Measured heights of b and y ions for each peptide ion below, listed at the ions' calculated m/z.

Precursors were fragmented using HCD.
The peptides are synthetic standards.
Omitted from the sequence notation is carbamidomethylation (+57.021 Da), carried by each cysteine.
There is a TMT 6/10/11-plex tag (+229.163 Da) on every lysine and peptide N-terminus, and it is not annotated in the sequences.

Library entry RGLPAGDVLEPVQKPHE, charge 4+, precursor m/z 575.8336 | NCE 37
- 148.060|1 [y1+]
- 222.150|1 [b2++]
- 278.692|1 [b3++]
- 285.119|22 [y2+]
- 327.218|1 [b4++]
- 362.737|2 [b5++]
- 370.219|2 [y4++]
- 382.172|38 [y3+]
- 391.248|2 [b6++]
- 434.248|4 [y5++]
- 448.761|85 [b7++]
- 483.782|2 [y6++]
- 498.295|58 [b8++]
- 532.309|17 [y7++]
- 554.837|52 [b9++]
- 556.377|2 [b3+]
- 596.830|2 [y8++]
- 619.359|100 [b10++]
- 640.387|17 [b14+++]
- 653.372|1 [y9++]
- 667.885|10 [b11++]
- 717.419|6 [b12++]
- 739.430|9 [y4+]
- 781.449|4 [b13++]
- 867.489|7 [y5+]
- 896.515|14 [b7+]
- 966.557|2 [y6+]
- 995.584|10 [b8+]
- 1063.610|6 [y7+]
- 1108.668|4 [b9+]
- 1237.710|10 [b10+]

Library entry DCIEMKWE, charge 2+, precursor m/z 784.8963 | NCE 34
- 345.197|100 [b1+]
- 505.228|36 [b2+]
- 618.312|78 [b3+]
- 691.398|18 [y3+]
- 711.370|25 [b7++]
- 747.354|47 [b4+]
- 822.438|21 [y4+]
- 878.395|28 [b5+]
- 951.481|20 [y5+]
- 1064.565|11 [y6+]
- 1224.595|21 [y7+]

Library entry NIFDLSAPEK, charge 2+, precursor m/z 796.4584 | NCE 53
- 344.213|100 [b1+]
- 376.276|18 [y1+]
- 457.297|19 [b2+]
- 505.318|3 [y2+]
- 602.371|8 [y3+]
- 604.366|5 [b3+]
- 673.408|2 [y4+]
- 719.393|24 [b4+]
- 832.477|2 [b5+]

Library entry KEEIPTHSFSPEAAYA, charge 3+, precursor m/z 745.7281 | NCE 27
- 253.118|90 [y2+]
- 324.155|5 [y3+]
- 423.260|10 [b3++]
- 479.802|14 [b4++]
- 578.853|10 [b6++]
- 621.288|24 [y6+]
- 647.382|43 [b7++]
- 690.898|38 [b8++]
- 764.432|38 [b9++]
- 807.948|100 [b10++]
- 920.996|24 [b12++]
- 956.514|38 [b13++]
- 958.597|10 [b4+]
- 992.033|81 [b14++]